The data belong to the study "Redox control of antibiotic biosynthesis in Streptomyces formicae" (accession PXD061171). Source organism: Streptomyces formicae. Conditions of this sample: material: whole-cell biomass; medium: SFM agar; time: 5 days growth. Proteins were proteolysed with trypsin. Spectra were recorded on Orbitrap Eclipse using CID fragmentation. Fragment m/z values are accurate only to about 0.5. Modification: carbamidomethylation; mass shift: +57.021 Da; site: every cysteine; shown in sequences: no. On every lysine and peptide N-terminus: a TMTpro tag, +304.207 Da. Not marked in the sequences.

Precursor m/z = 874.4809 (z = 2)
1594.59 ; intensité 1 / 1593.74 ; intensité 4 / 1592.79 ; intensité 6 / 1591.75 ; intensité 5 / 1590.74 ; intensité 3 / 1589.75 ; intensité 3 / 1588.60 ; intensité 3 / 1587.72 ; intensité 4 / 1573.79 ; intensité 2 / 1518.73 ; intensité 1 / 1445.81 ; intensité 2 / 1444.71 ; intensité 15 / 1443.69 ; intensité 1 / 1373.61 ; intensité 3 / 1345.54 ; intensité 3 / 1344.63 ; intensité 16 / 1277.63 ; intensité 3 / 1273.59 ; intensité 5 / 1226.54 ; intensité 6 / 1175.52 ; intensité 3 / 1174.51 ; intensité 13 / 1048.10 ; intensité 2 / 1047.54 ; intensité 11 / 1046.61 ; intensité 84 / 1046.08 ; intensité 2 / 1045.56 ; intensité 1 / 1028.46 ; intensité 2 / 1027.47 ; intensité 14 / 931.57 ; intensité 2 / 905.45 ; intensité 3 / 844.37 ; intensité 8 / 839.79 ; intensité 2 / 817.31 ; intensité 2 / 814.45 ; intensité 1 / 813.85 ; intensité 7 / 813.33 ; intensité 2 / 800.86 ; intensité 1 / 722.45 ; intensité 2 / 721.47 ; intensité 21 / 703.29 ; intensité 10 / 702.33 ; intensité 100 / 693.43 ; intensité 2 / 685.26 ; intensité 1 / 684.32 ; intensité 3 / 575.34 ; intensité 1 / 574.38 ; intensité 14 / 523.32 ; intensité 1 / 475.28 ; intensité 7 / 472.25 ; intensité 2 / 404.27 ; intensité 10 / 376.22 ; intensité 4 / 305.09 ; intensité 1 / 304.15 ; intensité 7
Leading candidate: VAVFPLDPSVDER (very strong)
Precursor mass error: -0.3 ppm
Matched intensity: 81%
Bond coverage: 8 of 12
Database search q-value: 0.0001
Protein's organism: Streptomyces formicae
Precursor neutral mass: 1746.947 Da
Residues the ladder does not order: P5-L6, P8-D11
Fragment annotation: 304.15 [y2], 376.22 [a1], 404.27 [b1], 475.28 [b2], 574.38 [b3], 575.34 [b3 iso1], 684.32 [y6-H2O], 702.33 [y6], 703.29 [y6 iso1], 721.47 [b4], 722.45 [b4 iso1], 931.57 [b6], 1027.47 [y9], 1028.46 [y9 iso1], 1046.61 [b7], 1047.54 [b7 iso1], 1174.51 [y10], 1175.52 [y10 iso1], 1273.59 [y11], 1344.63 [y12], 1345.54 [y12 iso1], 1444.71 [b11], 1445.81 [b11 iso1], 1573.79 [b12]